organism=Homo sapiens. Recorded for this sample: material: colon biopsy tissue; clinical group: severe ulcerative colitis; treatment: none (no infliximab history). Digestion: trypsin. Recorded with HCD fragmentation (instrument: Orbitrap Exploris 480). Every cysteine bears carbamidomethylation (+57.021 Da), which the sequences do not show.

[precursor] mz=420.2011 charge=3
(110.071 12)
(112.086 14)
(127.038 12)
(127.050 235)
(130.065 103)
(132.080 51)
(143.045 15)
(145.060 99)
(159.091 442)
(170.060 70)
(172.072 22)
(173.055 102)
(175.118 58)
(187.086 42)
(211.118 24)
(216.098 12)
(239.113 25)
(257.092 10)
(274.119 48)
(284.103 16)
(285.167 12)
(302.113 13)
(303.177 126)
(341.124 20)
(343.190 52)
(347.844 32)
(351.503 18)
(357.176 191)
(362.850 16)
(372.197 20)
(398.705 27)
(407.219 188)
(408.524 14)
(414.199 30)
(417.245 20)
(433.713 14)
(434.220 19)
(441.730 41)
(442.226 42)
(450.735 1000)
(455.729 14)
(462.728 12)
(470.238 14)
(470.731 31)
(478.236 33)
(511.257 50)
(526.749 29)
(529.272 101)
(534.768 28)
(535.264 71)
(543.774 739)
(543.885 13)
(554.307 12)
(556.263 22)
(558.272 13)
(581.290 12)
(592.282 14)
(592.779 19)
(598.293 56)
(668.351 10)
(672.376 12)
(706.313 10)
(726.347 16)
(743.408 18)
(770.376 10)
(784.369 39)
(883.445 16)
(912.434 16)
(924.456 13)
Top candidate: GDWSQRPEQR
Probability correct: 99%
PTMs: none
Formula: C52H79N19O18
Calculated monoisotopic mass: 1257.5850 Da
Matched intensity: 71%
Protein's organism: Homo sapiens
Termini: one end was not made by the enzyme
Residues whose order the peaks leave open: G1-D2, P7-E8
What each peak is:
  450.735 y7(2+)
  543.774 y8(2+)
  159.091 immonium W
  407.219 y6(2+)
  303.177 y2
  173.055 b2
  529.272 y4
  145.060 a2
  535.264 y8-NH3(2+)
  175.118 y1
  343.190 y5(2+)
  511.257 y4-H2O
  274.119 internal WS
  442.226 y7-NH3(2+)
  441.730 y7-H2O(2+)
  534.768 y8-H2O(2+)
  398.705 y6-NH3(2+)
  372.197 internal SQR
  341.124 b3-H2O
  592.779 y9-NH3(2+)
  362.850 y8(3+)
  592.282 y9-H2O(2+)
  112.086 immonium R-NH3
  302.113 internal DW
  216.098 internal SQ
  285.167 y2-H2O
  668.351 y5-NH3